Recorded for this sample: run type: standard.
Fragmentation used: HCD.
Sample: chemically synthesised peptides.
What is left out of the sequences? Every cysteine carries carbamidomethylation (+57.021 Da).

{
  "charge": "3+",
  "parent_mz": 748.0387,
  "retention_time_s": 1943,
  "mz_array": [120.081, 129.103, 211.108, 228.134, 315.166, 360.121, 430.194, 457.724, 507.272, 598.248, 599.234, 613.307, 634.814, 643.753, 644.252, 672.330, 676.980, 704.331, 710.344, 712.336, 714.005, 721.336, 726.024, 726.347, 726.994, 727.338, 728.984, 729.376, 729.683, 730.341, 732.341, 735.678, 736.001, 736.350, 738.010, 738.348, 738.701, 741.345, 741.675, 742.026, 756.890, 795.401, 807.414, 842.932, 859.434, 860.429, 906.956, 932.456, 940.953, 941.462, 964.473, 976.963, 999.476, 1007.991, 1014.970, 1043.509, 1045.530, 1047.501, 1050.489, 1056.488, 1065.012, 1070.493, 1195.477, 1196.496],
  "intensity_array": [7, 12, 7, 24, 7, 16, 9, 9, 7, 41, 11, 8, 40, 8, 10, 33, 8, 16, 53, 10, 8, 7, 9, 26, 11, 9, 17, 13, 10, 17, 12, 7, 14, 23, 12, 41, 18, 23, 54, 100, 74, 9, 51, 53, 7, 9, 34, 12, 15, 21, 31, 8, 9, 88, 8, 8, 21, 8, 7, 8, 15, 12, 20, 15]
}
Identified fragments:
y12^2: 756.890
y13^2 +T: 807.414
y14^2 +A: 842.932
y15^2 +Q: 906.956
y16^2 +D: 964.473
y17^2 +S: 1007.991
y17^3: 672.330
y18^2 +N: 1065.012
y18^3: 710.344
b2 +IN: 228.134
b3 +S: 315.166
b4 +D: 430.194
b7 +QAT: 730.341
y17-17^2: 999.476
b2-17: 211.108
b13-17^2: 732.341
imm F: 120.081
Peptide candidates:
- INSDQATPCHLRSPETIFR | probable
PTMs: only the fixed ones
Molecular formula: C95H152N30O31S
Precursor mass error: -0.8 ppm
Intensity explained: 40%
Residues the ladder does not order: P8-R19